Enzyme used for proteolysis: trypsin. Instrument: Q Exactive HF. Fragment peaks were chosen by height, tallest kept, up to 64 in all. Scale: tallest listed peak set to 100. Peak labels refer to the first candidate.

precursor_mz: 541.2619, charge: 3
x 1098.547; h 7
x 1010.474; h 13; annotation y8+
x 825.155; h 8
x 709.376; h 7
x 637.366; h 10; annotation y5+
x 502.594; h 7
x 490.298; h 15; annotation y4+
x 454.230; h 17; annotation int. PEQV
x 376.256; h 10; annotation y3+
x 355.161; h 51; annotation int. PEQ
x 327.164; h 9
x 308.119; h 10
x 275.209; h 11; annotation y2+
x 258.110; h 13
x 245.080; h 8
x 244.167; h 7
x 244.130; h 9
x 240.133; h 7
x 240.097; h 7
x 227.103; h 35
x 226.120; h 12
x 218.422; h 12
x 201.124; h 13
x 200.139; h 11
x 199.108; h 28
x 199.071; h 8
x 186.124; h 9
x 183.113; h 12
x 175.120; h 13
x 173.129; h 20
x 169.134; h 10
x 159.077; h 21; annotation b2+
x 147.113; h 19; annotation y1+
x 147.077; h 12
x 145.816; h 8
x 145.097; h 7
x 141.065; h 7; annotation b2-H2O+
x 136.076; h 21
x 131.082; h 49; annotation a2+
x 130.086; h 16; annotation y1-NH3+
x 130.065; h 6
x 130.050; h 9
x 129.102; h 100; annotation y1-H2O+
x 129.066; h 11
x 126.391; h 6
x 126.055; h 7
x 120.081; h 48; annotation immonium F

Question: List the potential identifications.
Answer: {"SAPEQVEDEFNTKK": "confident, 99%"}

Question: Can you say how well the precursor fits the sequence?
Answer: Calculated m/z 541.2617 implies an error of +0.5 ppm.